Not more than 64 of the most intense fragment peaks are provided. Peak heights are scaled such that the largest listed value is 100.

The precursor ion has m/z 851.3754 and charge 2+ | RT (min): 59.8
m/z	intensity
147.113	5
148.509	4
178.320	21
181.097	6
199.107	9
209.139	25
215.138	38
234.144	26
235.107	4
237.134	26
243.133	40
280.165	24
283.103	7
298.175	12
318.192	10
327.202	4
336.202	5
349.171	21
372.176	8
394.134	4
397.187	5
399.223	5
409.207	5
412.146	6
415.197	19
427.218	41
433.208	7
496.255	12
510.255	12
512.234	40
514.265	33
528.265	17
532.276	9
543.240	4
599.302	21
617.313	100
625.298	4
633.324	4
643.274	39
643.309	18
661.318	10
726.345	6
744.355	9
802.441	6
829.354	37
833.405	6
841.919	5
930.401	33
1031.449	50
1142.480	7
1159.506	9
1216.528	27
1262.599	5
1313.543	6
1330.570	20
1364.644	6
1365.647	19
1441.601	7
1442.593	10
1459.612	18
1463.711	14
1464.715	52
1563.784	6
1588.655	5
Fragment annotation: 147.11 y1 +K | 234.14 y2 +S | 349.17 y3 +D | 512.23 y4 +Y | 643.27 y5 +M | 829.35 y6 +W | 930.40 y7 +T | 1031.45 y8 +T | 1159.51 y9 +Q | 1216.53 y10 +G | 1330.57 y11 +N | 1459.61 y12 +E | 1588.66 y13 +E | 243.13 b2 +IE | 372.18 b3 +E | 543.24 b5 +NG | 1142.48 y9-NH3 | 1313.54 y11-NH3 | 1441.60 y12-H2O | 1442.59 y12-NH3 | 215.14 a2
Hits: {"IEENGQTTWMYDSK": "99%"}
Modifications: none | Formula: C73H108N18O27S | Monoisotopic mass: 1700.7352 Da | Precursor error: +0.6 ppm | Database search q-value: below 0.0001 | Order not shown by the fragments: none
Likely interfering peptide: HVVGSTAMDQVLTEGR, charge 2, m/z 850.43; its peaks: 237.13 b2 | 336.20 b3 | 802.44 y7 | 1364.64 y13 | 1463.71 y14

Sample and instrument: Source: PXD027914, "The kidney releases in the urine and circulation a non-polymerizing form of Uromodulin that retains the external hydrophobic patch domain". The sample: organism: Homo sapiens; method: Orbitrap Fusion Lumos, trypsin digest, EThcD. Enzyme: trypsin. Fragmented using HCD.